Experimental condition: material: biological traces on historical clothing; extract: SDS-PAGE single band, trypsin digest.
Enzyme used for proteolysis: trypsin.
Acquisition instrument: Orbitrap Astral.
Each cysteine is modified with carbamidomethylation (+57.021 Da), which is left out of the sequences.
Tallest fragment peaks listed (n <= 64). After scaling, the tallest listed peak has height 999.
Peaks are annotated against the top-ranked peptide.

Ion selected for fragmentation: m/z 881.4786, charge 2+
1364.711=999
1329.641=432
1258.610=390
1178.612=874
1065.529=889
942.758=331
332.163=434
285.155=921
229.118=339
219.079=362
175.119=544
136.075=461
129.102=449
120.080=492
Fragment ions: y1 +R = 175.119, y8 = 1065.529, y9 +I = 1178.612, y11 +SV = 1364.711, b3 +LGN = 285.155, Imm-Y = 136.075
Candidates:
  LGNISVIQQYTQELR (fairly confident)
Modified residues: none; Calculated monoisotopic mass: 1760.9421 Da; Error: +0.3 ppm; Precursor neutral mass: 1760.943 Da; Residues whose order the peaks leave open: L1-N3, S5-V6, Q8-L14